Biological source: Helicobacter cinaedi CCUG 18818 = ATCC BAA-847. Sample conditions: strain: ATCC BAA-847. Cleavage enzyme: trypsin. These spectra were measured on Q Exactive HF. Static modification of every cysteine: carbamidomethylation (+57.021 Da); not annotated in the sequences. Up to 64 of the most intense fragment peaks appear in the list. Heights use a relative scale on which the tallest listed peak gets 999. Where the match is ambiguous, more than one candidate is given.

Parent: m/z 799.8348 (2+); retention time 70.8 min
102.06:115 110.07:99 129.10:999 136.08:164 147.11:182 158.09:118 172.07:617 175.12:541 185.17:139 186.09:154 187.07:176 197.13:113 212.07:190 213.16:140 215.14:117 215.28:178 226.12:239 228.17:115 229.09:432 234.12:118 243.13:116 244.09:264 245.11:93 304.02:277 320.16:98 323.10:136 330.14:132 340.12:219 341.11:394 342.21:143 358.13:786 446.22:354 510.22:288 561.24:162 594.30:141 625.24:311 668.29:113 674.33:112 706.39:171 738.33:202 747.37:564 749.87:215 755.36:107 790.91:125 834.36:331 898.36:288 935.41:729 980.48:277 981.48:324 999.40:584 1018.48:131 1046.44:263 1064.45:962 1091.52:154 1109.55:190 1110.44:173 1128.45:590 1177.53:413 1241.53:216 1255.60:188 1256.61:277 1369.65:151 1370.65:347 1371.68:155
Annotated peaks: imm E (102.06) | y1-NH3 (158.09) | b2 (172.07) | y1 (175.12) | b3-NH3 (212.07) | b3 (229.09) | int. GGE (244.09) | a4 (330.14) | b4-H2O (340.12) | b4-NH3 (341.11) | b4 (358.13) | y4-CH4SO (446.22) | y4 (510.22) | y5-CH4SO (561.24) | y5 (625.24) | y6 (738.33) | y7-CH4SO (834.36) | y7 (898.36) | y8-CH4SO (935.41) | y8 (999.40) | y9-CH4SO (1064.45) | y9-H2O (1110.44) | y9 (1128.45) | y10-CH4SO (1177.53) | y10 (1241.53)
Rank 1: NGGEIETCLDM[Oxidation]GMR
Est. probability: 70%
Runners-up: NGGEIETCLDMGM[Oxidation]R (prob. 30%)
Organism: Helicobacter cinaedi